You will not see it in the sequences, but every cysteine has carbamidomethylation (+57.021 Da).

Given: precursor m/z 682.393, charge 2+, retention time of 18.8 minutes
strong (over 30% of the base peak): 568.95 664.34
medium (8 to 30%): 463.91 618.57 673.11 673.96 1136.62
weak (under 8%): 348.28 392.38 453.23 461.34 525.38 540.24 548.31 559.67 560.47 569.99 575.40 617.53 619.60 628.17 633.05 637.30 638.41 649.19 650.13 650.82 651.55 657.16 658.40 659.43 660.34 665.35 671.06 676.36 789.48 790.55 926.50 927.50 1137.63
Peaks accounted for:
| m/z | ion |
|---|---|
| 461.34 | y4+ |
| 463.91 | y8++ |
| 548.31 | y5+ |
| 568.95 | y10++ |
| 575.40 | b5+ |
| 618.57 | y11++ |
| 658.40 | y6-H2O+ |
| 659.43 | y6-NH3+ |
| 673.11 | p-H2O++ |
| 676.36 | y6+ |
| 789.48 | y7+ |
| 790.55 | y7+ 13C |
| 926.50 | y8+ |
| 927.50 | y8+ 13C |
| 1136.62 | y10+ |
| 1137.63 | y10+ 13C |
Match: KVPIHLQSAQSR
Estimated probability: 0.99
Modifications: none | Formula: C59H102N20O17 | Calculated monoisotopic mass: 1362.7732 Da | Matched intensity: 64% | Protein: dihydropyrimidinase (A0A8W8MU82) | Organism: Magallana gigas | Measured neutral mass: 1362.771 Da

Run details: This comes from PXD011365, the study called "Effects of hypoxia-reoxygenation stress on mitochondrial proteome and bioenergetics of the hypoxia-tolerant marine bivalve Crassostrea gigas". Species of origin: Magallana gigas. Conditions of this sample: material: gill mitochondria; extract: phosphoprotein-enriched mitochondrial proteins. Proteins were digested with trypsin. MS2 fragmentation method: CID. Fragment m/z values are accurate only to about 0.5.